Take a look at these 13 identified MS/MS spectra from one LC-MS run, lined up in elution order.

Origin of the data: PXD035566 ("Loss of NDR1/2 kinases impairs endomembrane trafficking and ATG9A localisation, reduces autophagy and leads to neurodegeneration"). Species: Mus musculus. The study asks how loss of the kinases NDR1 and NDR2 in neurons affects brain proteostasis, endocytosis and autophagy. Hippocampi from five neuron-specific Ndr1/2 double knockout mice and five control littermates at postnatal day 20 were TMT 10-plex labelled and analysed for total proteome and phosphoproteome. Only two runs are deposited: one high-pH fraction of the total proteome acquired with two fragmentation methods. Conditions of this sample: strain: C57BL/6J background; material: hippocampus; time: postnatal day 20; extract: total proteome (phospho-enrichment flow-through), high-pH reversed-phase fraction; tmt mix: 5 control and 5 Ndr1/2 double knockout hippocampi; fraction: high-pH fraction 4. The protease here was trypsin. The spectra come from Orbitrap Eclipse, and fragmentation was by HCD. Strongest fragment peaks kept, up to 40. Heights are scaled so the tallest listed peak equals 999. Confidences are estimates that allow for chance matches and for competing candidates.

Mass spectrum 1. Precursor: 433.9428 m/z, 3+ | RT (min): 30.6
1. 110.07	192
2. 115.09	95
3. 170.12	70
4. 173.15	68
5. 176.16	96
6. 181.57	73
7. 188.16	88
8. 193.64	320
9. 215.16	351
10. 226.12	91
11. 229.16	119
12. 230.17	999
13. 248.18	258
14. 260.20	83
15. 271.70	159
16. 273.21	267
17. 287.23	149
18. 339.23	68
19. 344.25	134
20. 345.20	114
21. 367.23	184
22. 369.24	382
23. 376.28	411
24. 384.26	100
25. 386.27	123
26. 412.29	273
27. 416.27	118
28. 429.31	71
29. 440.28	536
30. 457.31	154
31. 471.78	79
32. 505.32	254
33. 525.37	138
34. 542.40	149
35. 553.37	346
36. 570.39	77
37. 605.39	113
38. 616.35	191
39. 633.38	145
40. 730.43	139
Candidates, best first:
1) [TMT6plex]-RAIPQEK[TMT6plex]: good
Precursor mass error: -0.8 ppm
Matched intensity: 52%
Cleavages seen: 6 of 6
Fragment matches: {"whole tag": 230.17, "b2-NH3": 440.28, "y1": 376.28, "b3-NH3": 553.37, "b1++": 193.64, "y2": 505.32, "y3-NH3": 616.35, "b2": 457.31, "a3": 542.40, "y3": 633.38, "y4": 730.43, "b1": 386.27, "b2++": 229.16, "b3": 570.39, "a2": 429.31}

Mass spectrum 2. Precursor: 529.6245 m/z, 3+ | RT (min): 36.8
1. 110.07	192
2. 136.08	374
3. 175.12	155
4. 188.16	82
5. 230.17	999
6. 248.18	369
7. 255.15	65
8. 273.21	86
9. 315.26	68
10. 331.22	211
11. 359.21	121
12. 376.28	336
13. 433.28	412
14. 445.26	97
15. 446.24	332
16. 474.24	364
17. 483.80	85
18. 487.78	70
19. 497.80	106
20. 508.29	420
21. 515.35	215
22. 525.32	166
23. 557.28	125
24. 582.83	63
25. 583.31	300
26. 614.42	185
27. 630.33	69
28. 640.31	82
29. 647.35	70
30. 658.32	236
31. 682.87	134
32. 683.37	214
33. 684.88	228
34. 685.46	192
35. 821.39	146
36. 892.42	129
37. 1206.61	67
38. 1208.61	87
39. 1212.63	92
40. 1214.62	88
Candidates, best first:
1) [TMT6plex]-EDM[Oxidation]TYAVRK[TMT6plex]: firm
Precursor mass error: -1.4 ppm
Matched intensity: 62%
Cleavages seen: 5 of 8
Protein match: Serine/arginine-rich splicing factor 1 (Srsf1, Q6PDM2)
Fragment matches: {"whole tag": 230.17, "precursor-CH4SO+++": 508.29, "y5++": 433.28, "imm(Y)": 136.08, "b2": 474.24, "y1": 376.28, "a2": 446.24, "b4-CH4SO": 658.32, "y2-NH3": 515.35, "a1": 331.22, "y4-NH3": 685.46, "y3-NH3": 614.42, "b5-CH4SO": 821.39, "b6-CH4SO": 892.42, "b3-CH4SO": 557.28, "b1": 359.21, "y6++": 483.80}

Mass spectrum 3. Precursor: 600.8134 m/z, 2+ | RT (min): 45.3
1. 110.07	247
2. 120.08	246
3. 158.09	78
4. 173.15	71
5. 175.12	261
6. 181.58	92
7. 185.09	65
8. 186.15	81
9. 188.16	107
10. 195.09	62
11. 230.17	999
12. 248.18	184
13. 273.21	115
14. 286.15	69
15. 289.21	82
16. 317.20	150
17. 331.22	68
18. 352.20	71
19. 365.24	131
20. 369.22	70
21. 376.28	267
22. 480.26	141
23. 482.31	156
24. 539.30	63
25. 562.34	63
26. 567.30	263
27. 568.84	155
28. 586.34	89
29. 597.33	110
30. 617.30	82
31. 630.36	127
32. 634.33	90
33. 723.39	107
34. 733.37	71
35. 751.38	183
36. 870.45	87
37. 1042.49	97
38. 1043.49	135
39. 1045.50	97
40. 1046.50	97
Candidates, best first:
1) [TMT6plex]-SYSPSFQR: firm
Precursor mass error: -1.3 ppm
Matched intensity: 50%
Cleavages seen: 5 of 7
Protein match: Rho GTPase-activating protein 23 (Arhgap23, Q69ZH9)
Fragment matches: {"whole tag": 230.17, "b3": 567.30, "y1": 175.12, "imm(F)": 120.08, "b5": 751.38, "b1": 317.20, "b2": 480.26, "a5": 723.39, "y5": 634.33, "a1": 289.21, "y5-NH3": 617.30, "y1-NH3": 158.09, "b5-H2O": 733.37, "y2-NH3": 286.15, "a3": 539.30}

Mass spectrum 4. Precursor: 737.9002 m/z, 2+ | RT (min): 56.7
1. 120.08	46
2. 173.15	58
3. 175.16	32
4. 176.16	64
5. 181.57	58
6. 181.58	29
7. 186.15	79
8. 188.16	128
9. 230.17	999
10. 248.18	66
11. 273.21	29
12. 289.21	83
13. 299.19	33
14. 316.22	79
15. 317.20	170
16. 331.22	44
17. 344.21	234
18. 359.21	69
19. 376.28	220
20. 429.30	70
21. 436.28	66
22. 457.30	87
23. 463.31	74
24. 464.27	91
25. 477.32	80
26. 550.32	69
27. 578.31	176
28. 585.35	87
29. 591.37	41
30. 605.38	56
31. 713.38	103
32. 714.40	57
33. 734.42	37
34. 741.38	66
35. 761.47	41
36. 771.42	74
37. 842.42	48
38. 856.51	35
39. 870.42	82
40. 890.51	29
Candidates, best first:
1) [TMT6plex]-SFNYEQTK[TMT6plex]: firm
Precursor mass error: -0.7 ppm
Matched intensity: 60%
Cleavages seen: 7 of 7
Protein match: Protocadherin 17 (Pcdh17, Q5HZI5)
Fragment matches: {"whole tag": 230.17, "y1": 376.28, "b3": 578.31, "b1": 317.20, "a4": 713.38, "b2": 464.27, "a1": 289.21, "b5": 870.42, "y2": 477.32, "a3": 550.32, "a2": 436.28, "b4": 741.38, "y3": 605.38, "a5": 842.42, "imm(F)": 120.08, "y4": 734.42}
Probable second peptide in the scan: [TMT6plex]-NLQEGLQSK[TMT6plex] (2+, m/z 737.93): b2 457.30, y2 463.31, b3 585.35, y3 591.37, b4 714.40, y5 761.47, b5 771.42, y6 890.51

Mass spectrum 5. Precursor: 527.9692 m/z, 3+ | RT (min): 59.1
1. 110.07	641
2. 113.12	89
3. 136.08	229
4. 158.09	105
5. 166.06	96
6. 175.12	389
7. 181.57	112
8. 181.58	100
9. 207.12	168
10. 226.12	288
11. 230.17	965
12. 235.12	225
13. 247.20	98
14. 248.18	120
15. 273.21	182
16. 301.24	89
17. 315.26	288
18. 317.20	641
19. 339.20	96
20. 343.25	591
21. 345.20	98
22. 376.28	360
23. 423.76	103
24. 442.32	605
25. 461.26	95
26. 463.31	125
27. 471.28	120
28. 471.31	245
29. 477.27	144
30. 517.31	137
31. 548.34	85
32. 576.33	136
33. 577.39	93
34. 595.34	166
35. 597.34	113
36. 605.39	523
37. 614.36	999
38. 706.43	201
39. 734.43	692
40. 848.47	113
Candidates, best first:
1) [TMT6plex]-IVYEPHPQLTR: firm
Precursor mass error: -1.3 ppm
Matched intensity: 69%
Cleavages seen: 7 of 10
Protein match: Autophagy-related protein 2 homolog B (Atg2b, Q80XK6)
Fragment matches: {"y5": 614.36, "whole tag": 230.17, "b4": 734.43, "imm(H)": 110.07, "b2": 442.32, "b1": 343.25, "b3": 605.39, "y1": 175.12, "int(PQ)": 226.12, "a1": 315.26, "imm(Y)": 136.08, "int(PH)": 235.12, "a4": 706.43, "int(PH-CO)": 207.12, "y4": 517.31, "y7": 848.47, "y1-NH3": 158.09, "int(PQL)": 339.20, "a3": 577.39}

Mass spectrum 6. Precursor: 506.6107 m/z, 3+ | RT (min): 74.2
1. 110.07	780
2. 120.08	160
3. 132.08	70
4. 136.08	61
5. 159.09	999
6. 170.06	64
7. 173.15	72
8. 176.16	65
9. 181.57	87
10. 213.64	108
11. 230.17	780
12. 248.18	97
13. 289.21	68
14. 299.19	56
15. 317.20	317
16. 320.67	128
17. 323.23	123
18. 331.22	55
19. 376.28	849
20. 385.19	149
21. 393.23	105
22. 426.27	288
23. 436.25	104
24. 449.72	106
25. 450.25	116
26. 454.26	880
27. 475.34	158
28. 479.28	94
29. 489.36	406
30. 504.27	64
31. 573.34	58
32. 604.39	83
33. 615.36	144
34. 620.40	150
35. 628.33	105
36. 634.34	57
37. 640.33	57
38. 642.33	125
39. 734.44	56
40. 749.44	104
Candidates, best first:
1) [TMT6plex]-SHWEEMLK[TMT6plex]: firm
Precursor mass error: -0.7 ppm
Matched intensity: 73%
Cleavages seen: 7 of 7
Protein match: Synaptotagmin-13 (Syt13, Q9EQT6)
Fragment matches: {"imm(W)": 159.09, "b2": 454.26, "y1": 376.28, "imm(H)": 110.07, "whole tag": 230.17, "y2": 489.36, "b1": 317.20, "a2": 426.27, "y3": 620.40, "b4++": 385.19, "b3++": 320.67, "b5++": 449.72, "y4": 749.44, "b2-H2O": 436.25, "a1": 289.21}

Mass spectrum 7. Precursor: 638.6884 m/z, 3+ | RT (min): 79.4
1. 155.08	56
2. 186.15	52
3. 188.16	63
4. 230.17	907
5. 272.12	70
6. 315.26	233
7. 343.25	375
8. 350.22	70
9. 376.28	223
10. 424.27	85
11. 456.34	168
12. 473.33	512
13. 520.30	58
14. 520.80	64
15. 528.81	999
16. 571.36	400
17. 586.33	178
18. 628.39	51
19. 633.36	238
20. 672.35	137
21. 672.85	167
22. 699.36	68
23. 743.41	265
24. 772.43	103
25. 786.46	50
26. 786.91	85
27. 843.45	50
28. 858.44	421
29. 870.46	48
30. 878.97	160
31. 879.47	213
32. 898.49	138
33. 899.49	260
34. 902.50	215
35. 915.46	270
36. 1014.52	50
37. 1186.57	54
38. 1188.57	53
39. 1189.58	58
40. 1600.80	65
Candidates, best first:
1) [TMT6plex]-LLDGDDGPLRC[Carbamidomethyl]PK[TMT6plex]: firm
Precursor mass error: -0.7 ppm
Matched intensity: 76%
Cleavages seen: 10 of 12
Protein match: Copine-6 (Cpne6, Q9Z140)
Fragment matches: {"y7++": 528.81, "whole tag": 230.17, "y2": 473.33, "b6": 858.44, "b3": 571.36, "b1": 343.25, "b7": 915.46, "b5": 743.41, "y3": 633.36, "a1": 315.26, "y1": 376.28, "y8++": 586.33, "b2": 456.34, "y10++ isotope": 672.85, "y10++": 672.35, "y4-NH3": 772.43, "int(GPLR)": 424.27, "y7-NH3++ isotope": 520.80, "y7-NH3++": 520.30, "int(GP)": 155.08, "b4": 628.39}

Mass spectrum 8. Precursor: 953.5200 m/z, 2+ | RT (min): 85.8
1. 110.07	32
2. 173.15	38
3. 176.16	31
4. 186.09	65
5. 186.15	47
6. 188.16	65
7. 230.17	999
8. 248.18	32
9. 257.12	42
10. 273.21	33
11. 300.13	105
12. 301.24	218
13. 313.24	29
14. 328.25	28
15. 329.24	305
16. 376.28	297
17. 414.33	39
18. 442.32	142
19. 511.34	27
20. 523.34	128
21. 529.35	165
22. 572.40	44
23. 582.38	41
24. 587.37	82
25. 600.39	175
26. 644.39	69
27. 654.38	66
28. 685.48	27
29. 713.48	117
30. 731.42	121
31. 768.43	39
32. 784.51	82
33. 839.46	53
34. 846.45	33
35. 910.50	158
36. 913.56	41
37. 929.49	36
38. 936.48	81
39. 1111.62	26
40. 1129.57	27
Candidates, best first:
1) [TMT6plex]-VISALAEM[Oxidation]DSGPNK[TMT6plex]: firm
Precursor mass error: -1.5 ppm
Matched intensity: 74%
Cleavages seen: 12 of 13
Protein match: Kinesin-like protein KIF1A (Kif1a, P33173)
Fragment matches: {"whole tag": 230.17, "b1": 329.24, "y1": 376.28, "a1": 301.24, "b4": 600.39, "b3": 529.35, "b2": 442.32, "y5": 731.42, "b5": 713.48, "y3": 587.37, "b6": 784.51, "y4": 644.39, "a4": 572.40, "b4-H2O": 582.38, "b7": 913.56, "a2": 414.33, "y7-CH4SO": 929.49, "y6": 846.45, "b3-H2O": 511.34, "a5": 685.48, "y9-CH4SO": 1129.57, "b9-CH4SO": 1111.62}

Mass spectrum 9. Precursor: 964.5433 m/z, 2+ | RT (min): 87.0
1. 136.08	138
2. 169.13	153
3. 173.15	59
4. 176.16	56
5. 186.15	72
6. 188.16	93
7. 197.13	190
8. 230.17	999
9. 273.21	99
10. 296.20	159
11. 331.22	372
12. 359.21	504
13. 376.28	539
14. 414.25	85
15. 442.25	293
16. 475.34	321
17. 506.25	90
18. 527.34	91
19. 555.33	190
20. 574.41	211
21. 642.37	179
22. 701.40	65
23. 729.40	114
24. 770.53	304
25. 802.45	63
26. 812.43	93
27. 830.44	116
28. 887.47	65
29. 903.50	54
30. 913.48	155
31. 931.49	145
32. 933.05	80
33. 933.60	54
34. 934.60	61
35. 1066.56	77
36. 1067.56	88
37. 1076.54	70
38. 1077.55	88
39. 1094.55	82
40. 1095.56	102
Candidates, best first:
1) [TMT6plex]-EM[Oxidation]LSSTTYPVVVK[TMT6plex]: firm
Precursor mass error: -1.1 ppm
Matched intensity: 73%
Cleavages seen: 7 of 12
Protein match: Synapsin-1 (Syn1, O88935)
Fragment matches: {"whole tag": 230.17, "y1": 376.28, "b1": 359.21, "a1": 331.22, "y2": 475.34, "y5": 770.53, "b2-CH4SO": 442.25, "y3": 574.41, "b3-CH4SO": 555.33, "b4-CH4SO": 642.37, "int(PVV)": 296.20, "b7-CH4SO": 931.49, "imm(Y)": 136.08, "b6-CH4SO": 830.44, "b5-CH4SO": 729.40, "b8-CH4SO isotope": 1095.56, "b2": 506.25, "b8-CH4SO": 1094.55, "y6 isotope": 934.60, "y6": 933.60}

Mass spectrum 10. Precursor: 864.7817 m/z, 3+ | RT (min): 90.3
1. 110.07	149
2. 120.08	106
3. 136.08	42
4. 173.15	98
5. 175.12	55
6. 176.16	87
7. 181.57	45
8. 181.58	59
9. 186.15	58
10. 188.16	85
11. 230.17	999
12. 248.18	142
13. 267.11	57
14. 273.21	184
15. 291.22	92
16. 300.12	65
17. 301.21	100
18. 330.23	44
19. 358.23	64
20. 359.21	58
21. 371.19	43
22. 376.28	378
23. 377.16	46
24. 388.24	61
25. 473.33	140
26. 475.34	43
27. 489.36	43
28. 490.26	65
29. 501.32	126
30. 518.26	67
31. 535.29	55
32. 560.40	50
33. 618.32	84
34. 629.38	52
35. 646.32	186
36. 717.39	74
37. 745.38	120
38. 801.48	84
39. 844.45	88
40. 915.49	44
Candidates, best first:
1) [TMT6plex]-AGC[Carbamidomethyl]QVVAPSDMMDGRVEAIK[TMT6plex]: firm
Precursor mass error: -1.6 ppm
Matched intensity: 63%
Cleavages seen: 11 of 19
Protein match: Delta-aminolevulinic acid dehydratase (Alad, P10518)
Fragment matches: {"whole tag": 230.17, "y1": 376.28, "b4": 646.32, "a1": 273.21, "y7++": 501.32, "b5": 745.38, "b1": 301.21, "b6": 844.45, "a4": 618.32, "a5": 717.39, "b3": 518.26, "int(PSD)": 300.12, "a3": 490.26, "b2": 358.23, "y3": 560.40, "b7": 915.49, "a2": 330.23, "y2": 489.36}

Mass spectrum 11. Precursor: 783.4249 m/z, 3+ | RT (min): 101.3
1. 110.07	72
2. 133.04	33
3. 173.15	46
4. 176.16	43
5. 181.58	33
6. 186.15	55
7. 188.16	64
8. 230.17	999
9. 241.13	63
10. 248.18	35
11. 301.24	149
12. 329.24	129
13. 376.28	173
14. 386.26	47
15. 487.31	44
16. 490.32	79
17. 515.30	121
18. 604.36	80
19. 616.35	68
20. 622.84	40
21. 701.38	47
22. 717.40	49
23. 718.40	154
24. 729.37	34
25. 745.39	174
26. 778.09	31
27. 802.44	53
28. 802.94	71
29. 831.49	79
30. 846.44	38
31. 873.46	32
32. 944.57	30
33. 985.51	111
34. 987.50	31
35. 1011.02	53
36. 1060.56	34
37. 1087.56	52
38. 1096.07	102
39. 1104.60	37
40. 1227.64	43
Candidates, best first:
1) [TMT6plex]-VGETETRLEC[Carbamidomethyl]LLNNNK[TMT6plex]: firm
Precursor mass error: -1.8 ppm
Matched intensity: 78%
Cleavages seen: 13 of 15
Protein match: DDB1- and CUL4-associated factor 7 (Dcaf7, P61963)
Fragment matches: {"whole tag": 230.17, "b5": 745.39, "y1": 376.28, "y4": 718.40, "a1": 301.24, "b1": 329.24, "b3": 515.30, "b7-NH3": 985.51, "y3": 604.36, "y5": 831.49, "y2": 490.32, "y11++ isotope": 802.94, "b4": 616.35, "y11++": 802.44, "a5": 717.40, "b2": 386.26, "y4-NH3": 701.38, "a3": 487.31, "b9-NH3": 1227.64, "b9++": 622.84, "b6": 846.44, "y7": 1104.60, "imm(C(cam))": 133.04, "y6": 944.57}

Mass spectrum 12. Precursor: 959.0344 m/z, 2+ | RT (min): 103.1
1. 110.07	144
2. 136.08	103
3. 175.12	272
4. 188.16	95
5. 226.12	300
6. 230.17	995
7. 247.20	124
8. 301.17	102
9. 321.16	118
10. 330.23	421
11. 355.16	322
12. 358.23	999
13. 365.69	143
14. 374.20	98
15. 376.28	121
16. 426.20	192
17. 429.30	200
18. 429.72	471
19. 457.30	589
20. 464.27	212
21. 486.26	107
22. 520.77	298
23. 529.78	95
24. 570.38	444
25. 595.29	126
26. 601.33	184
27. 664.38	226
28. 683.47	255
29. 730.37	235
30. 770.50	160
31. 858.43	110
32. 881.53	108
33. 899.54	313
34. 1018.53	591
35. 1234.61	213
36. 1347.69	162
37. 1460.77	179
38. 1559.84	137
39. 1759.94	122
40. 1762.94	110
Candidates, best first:
1) [TMT6plex]-QVLLSEPQEAAALYR: firm
Precursor mass error: -1.4 ppm
Matched intensity: 72%
Cleavages seen: 8 of 14
Protein match: Acylamino-acid-releasing enzyme (Apeh, Q8R146)
Fragment matches: {"b1": 358.23, "whole tag": 230.17, "y9": 1018.53, "b2": 457.30, "b3": 570.38, "a1": 330.23, "int(EPQ)": 355.16, "b6": 899.54, "int(PQ)": 226.12, "y1": 175.12, "b4": 683.47, "y6": 664.38, "y11": 1234.61, "a2": 429.30, "int(PQEA)": 426.20, "y13": 1460.77, "y12": 1347.69, "b5": 770.50, "y14": 1559.84, "y2-NH3": 321.16, "b6-H2O": 881.53, "imm(Y)": 136.08}

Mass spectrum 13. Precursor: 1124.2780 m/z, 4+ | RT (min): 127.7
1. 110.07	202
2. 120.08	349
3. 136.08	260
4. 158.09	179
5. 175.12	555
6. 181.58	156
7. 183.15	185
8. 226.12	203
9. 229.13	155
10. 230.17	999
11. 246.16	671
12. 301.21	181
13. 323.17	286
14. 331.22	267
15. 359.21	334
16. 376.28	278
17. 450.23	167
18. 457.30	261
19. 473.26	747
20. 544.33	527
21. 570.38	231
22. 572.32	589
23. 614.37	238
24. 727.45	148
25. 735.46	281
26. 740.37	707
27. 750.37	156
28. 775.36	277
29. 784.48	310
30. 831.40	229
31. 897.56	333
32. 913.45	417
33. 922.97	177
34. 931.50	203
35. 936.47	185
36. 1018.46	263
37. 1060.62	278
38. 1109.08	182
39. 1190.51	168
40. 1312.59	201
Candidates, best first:
1) [TMT6plex]-ENVPEDSRPSTGYPLPPQIFNEC[Carbamidomethyl]QYRGDYDAFFEAR: good
Precursor mass error: -0.7 ppm
Matched intensity: 65%
Cleavages seen: 11 of 35
Protein match: Adapter Sh3bgrl (Sh3bgrl, Q9JJU8)
Fragment matches: {"whole tag": 230.17, "b2": 473.26, "y6": 740.37, "y2": 246.16, "b3": 572.32, "y1": 175.12, "a3": 544.33, "b6": 913.45, "imm(F)": 120.08, "b1": 359.21, "int(PPQ)": 323.17, "a1": 331.22, "y8": 1018.46, "imm(Y)": 136.08, "b13++": 831.40, "int(PQ)": 226.12, "b15++": 936.47, "y1-NH3": 158.09, "y10": 1190.51, "y2-NH3": 229.13}